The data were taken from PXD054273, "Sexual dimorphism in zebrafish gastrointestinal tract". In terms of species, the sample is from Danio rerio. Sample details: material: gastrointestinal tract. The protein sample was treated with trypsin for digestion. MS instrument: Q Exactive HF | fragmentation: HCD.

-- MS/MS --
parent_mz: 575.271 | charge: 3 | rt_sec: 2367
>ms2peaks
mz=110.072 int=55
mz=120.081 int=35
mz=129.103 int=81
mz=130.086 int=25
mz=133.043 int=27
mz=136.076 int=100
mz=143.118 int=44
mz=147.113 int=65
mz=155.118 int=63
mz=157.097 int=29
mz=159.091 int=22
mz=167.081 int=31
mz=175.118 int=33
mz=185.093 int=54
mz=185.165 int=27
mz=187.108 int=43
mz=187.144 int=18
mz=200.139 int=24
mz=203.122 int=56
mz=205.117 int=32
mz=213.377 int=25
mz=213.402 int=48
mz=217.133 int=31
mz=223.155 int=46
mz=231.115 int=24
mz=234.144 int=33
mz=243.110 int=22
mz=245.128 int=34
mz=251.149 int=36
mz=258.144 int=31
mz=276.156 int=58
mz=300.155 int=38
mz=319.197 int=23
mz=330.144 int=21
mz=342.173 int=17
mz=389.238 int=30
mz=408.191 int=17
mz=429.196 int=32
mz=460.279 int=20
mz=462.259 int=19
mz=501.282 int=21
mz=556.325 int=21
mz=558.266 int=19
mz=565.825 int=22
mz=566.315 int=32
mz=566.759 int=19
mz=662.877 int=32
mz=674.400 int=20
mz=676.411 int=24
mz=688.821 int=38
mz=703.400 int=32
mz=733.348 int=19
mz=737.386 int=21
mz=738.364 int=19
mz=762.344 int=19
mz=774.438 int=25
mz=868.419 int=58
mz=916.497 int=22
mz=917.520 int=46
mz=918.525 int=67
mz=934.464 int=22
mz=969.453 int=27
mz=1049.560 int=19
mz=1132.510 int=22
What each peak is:
147.113  y1 +K
319.197  y3 +TA
868.419  y8
969.453  y9 +T
1132.510  y10 +Y
566.759  y10++
688.821  y12++ +PF
185.093  b2 +PS
129.103  y1-H2O
130.086  y1-NH3
200.139  y2-H2O
167.081  b2-H2O
330.144  b3-H2O
157.097  a2
408.191  int. YPF
110.072  immonium H
120.081  immonium F
136.076  immonium Y
Sequences that fit: {"PSYPFYTPHEADTAK": "99%"}
Mods: none
Observed mass: 1722.791 Da